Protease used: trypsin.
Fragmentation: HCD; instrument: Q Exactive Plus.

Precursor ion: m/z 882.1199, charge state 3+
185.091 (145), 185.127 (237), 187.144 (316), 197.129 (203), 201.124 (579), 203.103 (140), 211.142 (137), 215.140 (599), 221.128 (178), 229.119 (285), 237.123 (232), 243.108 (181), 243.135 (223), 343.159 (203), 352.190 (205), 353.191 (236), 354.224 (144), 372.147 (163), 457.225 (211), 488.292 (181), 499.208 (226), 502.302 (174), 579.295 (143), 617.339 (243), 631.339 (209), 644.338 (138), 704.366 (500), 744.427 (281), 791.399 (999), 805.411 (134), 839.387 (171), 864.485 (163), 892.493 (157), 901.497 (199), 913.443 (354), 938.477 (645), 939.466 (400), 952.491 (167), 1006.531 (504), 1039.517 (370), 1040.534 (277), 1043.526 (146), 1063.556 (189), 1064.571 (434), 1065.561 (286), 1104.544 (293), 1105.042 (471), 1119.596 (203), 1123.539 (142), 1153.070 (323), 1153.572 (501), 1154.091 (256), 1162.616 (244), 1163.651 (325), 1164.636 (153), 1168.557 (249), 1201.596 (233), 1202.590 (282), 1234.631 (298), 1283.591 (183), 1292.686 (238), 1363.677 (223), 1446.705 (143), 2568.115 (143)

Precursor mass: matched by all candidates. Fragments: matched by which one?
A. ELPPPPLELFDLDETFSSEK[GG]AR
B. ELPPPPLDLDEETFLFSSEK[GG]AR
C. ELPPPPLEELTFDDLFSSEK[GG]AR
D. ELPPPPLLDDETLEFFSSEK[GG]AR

Best fit: A
The counts of b and y ions that match are 14 for A, 12 for B, 11 for C and 11 for D.

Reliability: probable, 90%
Fragment ions: 215.140 (a2+) | 243.135 (b2+) | 488.292 (y3+) | 502.302 (PPPPL internal) | 617.339 (y4+) | 631.339 (b6+) | 704.366 (y5+) | 744.427 (b7+) | 791.399 (y6+) | 938.477 (y7+) | 1039.517 (y8+) | 1104.544 (y18++) | 1105.042 (y18++ isotope) | 1153.070 (y19++) | 1153.572 (y19++ isotope) | 1168.557 (y9+) | 1201.596 (y20++) | 1283.591 (y10+)